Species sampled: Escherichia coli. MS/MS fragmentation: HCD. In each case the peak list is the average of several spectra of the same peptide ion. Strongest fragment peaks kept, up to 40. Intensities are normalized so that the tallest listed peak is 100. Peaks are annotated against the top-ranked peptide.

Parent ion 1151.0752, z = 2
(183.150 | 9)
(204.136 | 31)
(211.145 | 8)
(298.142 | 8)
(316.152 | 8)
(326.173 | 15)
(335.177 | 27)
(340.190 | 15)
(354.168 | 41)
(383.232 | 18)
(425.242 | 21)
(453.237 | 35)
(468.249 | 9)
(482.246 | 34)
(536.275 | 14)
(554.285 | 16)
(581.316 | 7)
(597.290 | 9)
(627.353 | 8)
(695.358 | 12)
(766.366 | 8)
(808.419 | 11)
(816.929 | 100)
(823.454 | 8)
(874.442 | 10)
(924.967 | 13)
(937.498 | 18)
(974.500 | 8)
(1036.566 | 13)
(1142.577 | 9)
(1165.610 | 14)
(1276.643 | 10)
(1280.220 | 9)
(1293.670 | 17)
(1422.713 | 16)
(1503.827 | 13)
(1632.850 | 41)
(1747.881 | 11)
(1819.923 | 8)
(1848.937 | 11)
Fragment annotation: 183.15 is PL-CO internal | 204.14 is y2+ | 211.15 is PL internal | 298.14 is VTD-H2O internal | 316.15 is VTD internal | 326.17 is a3+ | 335.18 is y3+ | 340.19 is PLE internal | 354.17 is b3+ | 425.24 is a4+ | 453.24 is b4+ | 468.25 is PLEQ internal | 482.25 is y4+ | 536.28 is b5-H2O+ | 554.29 is b5+ | 581.32 is y5+ | 597.29 is PLEQE internal | 695.36 is y6+ | 766.37 is b7+ | 808.42 is y14-NH3++ | 816.93 is y14++ | 823.45 is y7+ | 874.44 is y15++ | 924.97 is y16++ | 937.50 is y8+ | 974.50 is y17++ | 1036.57 is y9+ | 1142.58 is parent-NH3++ | 1165.61 is y10+ | 1276.64 is y11-NH3+ | 1293.67 is y11+ | 1422.71 is y12+ | 1632.85 is y14+ | 1747.88 is y15+ | 1819.92 is b16+ | 1848.94 is y16+
Matches:
#1 Q(pyro)EIVTDPLEQEVNKNVFMGK (0.99)
Modifications: cyclisation to pyroglutamate on Q1
Molecular formula: C101H161N25O34S